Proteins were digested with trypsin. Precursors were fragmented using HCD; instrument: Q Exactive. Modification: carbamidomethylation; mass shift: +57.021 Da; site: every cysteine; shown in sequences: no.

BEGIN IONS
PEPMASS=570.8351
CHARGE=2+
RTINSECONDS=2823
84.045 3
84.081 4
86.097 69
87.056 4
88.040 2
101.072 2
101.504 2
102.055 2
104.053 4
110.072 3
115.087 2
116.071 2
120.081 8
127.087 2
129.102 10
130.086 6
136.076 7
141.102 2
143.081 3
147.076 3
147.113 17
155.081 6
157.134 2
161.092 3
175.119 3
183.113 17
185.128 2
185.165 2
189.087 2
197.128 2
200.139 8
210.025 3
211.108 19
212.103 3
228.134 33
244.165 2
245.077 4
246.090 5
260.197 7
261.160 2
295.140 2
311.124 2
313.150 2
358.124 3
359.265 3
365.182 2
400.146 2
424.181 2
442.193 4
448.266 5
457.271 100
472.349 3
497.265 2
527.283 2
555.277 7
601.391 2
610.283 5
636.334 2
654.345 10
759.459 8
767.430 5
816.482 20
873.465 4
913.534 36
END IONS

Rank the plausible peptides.
#1 LNPGGTEIVLK (confidence 99%)

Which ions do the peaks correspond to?
imm. E-H2O at 84.045, imm. K-NH3 at 84.081, imm. L/I at 86.097, imm. N at 87.056, imm. E at 102.055, internal PG-CO at 127.087, y1-H2O at 129.102, y1-NH3 at 130.086, y1 at 147.113, internal PG at 155.081, a2 at 200.139, b2-NH3 at 211.108, internal NP at 212.103, b2 at 228.134, y2 at 260.197, internal PGGT at 313.150, y3 at 359.265, b4-NH3 at 365.182, internal PGGTE at 442.193, y9-H2O++ at 448.266, y9++ at 457.271, y4 at 472.349, internal PGGTEI at 555.277, y5 at 601.391, y7 at 759.459, y8 at 816.482, y9 at 913.534

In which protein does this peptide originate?
ADF-H domain-containing protein (PLOB_00042993, A0ABN8N3I1), residues 31 to 41.